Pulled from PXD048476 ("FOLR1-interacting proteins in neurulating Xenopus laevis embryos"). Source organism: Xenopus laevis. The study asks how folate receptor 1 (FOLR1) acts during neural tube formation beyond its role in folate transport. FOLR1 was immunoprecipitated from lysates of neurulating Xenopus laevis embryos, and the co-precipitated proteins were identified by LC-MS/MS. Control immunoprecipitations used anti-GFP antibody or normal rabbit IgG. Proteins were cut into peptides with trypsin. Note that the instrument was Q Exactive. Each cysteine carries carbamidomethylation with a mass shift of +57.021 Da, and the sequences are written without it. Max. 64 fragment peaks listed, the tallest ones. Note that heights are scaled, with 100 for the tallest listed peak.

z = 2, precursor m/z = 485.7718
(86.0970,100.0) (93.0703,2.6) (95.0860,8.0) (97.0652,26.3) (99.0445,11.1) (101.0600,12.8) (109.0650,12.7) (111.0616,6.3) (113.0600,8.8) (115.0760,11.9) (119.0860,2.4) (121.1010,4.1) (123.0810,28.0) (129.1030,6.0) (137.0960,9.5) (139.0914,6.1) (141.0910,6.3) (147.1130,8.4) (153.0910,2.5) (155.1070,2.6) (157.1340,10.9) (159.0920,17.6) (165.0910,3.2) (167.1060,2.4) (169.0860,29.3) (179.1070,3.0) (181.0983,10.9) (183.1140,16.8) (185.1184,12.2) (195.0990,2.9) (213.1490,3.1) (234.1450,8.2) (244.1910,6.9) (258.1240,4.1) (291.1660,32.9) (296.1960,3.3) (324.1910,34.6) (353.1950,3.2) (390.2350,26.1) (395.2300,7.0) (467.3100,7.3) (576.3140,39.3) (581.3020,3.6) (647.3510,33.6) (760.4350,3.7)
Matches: {"(-17.03)-QVLAWVGSK": "99%"}
Mods: cyclisation to pyroglutamate on the N-terminus | Elemental formula: C46H71N11O12 | Explained intensity: 57% | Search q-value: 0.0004 | Measured neutral mass: 969.529 Da | Residues the ladder does not order: Q1-V2
Matched peaks:
* 147.1130 = y(1)
* 234.1450 = y(2)
* 291.1660 = y(3)
* 390.2350 = y(4)
* 576.3140 = y(5)
* 647.3510 = y(6)
* 760.4350 = y(7)
* 324.1910 = b(3)
* 395.2300 = b(4)
* 129.1030 = y(1)-H2O
* 183.1140 = a(2)
* 296.1960 = a(3)
* 258.1240 = internal AW
* 86.0970 = immonium L/I
* 159.0920 = immonium W